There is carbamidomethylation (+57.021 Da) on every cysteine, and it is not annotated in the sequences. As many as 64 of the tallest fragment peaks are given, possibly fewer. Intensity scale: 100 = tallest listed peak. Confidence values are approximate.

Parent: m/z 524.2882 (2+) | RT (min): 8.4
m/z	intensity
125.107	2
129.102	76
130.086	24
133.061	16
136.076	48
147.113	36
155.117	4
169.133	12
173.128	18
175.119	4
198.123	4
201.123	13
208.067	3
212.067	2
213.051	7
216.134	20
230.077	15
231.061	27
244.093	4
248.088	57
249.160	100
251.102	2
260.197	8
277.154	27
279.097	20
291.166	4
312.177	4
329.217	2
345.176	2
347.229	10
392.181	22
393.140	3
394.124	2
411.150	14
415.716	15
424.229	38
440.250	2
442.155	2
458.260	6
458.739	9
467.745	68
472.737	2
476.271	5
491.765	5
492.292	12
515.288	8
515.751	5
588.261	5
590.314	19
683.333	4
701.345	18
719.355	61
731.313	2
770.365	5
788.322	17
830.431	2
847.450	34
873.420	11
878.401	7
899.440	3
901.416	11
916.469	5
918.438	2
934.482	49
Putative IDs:
* LSKENESLK: firm, 99%
Theoretical neutral mass: 1046.5608 Da
Bonds covered: 8 of 8
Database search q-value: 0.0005
Species: Homo sapiens
Measured neutral mass: 1046.562 Da
Order not fixed by the main ion series: none
Identified fragments:
y1-H2O: 129.102
y1-NH3: 130.086
y1: 147.113
a2: 173.128
int. SK-H2O: 198.123
b2: 201.123
int. SK: 216.134
int. EN: 244.093
y2: 260.197
b3: 329.217
int. SKE: 345.176
y3: 347.229
y7-NH3^2: 415.716
y7^2: 424.229
b4-H2O: 440.250
b4: 458.260
y8-H2O^2: 458.739
y8^2: 467.745
y4: 476.271
y5: 590.314
b6-H2O: 683.333
b6: 701.345
y6: 719.355
b7-H2O: 770.365
y7-NH3: 830.431
y7: 847.450
y8-H2O: 916.469
y8: 934.482

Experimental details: Species sampled: Homo sapiens. Tissue homogenized, TCA precipitated, reduced/alkylated, Lys-C/trypsin in-solution digest, C18 SepPak desalting, high-pH reversed-phase prefractionation into 12 fractions; nano-LC C18 1 h gradient, Q Exactive HF, positive ESI, data-dependent Top12 HCD. Proteins were cut into peptides with trypsin. Ions fragmented via HCD.